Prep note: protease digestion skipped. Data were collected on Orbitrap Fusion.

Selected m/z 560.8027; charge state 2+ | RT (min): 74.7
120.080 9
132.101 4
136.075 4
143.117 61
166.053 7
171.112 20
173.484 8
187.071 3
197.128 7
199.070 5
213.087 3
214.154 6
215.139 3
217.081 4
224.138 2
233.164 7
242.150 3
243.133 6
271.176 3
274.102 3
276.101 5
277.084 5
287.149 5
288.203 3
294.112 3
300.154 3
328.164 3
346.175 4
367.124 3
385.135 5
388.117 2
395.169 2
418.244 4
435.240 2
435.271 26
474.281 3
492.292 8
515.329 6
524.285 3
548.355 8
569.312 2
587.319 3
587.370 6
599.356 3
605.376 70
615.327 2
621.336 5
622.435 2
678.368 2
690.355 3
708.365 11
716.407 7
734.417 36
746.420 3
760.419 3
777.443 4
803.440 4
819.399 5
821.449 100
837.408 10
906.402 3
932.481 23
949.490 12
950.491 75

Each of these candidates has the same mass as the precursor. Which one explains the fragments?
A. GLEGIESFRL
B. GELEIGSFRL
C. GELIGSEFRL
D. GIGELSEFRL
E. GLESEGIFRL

Answer: E

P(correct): 99%
What each peak is: 120.08 [Imm-F], 132.10 [y1], 143.12 [a2], 171.11 [b2], 187.07 [int EG], 199.07 [int ES-H2O], 215.14 [int LE-CO], 217.08 [int ES], 243.13 [int LE], 271.18 [y2-NH3], 274.10 [int SEG], 288.20 [y2], 300.15 [b3], 418.24 [y3-NH3], 435.27 [y3], 474.28 [int GIFR], 548.36 [y4], 605.38 [y5], 716.41 [y6-H2O], 734.42 [y6], 803.44 [y7-H2O], 821.45 [y7], 932.48 [y8-H2O], 950.49 [y8]